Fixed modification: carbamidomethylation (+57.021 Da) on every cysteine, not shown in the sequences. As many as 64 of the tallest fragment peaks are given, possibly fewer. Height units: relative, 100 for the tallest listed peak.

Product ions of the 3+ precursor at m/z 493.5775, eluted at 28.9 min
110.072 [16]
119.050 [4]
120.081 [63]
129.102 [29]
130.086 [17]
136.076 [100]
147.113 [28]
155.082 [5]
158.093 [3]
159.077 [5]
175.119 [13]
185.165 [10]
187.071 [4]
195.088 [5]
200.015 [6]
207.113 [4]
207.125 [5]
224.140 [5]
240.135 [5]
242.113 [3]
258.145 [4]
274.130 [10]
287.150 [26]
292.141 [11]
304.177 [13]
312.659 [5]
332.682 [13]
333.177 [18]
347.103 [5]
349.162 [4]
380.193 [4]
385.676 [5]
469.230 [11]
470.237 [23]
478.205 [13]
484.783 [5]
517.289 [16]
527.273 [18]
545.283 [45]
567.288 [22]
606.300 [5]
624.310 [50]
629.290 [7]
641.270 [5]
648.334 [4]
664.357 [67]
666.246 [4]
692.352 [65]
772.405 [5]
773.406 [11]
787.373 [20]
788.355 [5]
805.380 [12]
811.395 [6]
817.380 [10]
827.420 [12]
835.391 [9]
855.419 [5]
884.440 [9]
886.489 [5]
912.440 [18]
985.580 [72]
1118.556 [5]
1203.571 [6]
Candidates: {"FRPGSFYGPHGEK": "confident"}
Calculated monoisotopic mass: 1477.7102 Da
Precursor error: +0.3 ppm
Explained intensity: 73%
Precursor neutral mass: 1477.711 Da
Ion assignments:
110.072 imm H
120.081 imm F
129.102 y1-H2O
130.086 y1-NH3
136.076 imm Y
147.113 y1
155.082 internal PG
159.077 internal GE-CO
187.071 internal GE
195.088 internal HG
242.113 internal PGS
258.145 y2-H2O
287.150 b2-NH3
292.141 internal GPH
304.177 b2
312.659 y6²⁺
333.177 y3
349.162 internal GPHG
385.676 y7-NH3²⁺
470.237 y4
517.289 a5
527.273 b5-H2O
545.283 b5
567.288 y5
606.300 y6-H2O
624.310 y6
664.357 a6
692.352 b6
787.373 y7
827.420 a7
855.419 b7
884.440 a8
912.440 b8
1203.571 b11

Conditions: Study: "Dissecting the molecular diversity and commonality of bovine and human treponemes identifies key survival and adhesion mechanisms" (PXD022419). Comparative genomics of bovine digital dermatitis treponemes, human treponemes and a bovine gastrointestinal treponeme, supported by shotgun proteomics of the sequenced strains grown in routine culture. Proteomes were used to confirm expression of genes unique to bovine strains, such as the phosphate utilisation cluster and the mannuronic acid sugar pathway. Protease for the digest: trypsin. Note that the instrument was Q Exactive.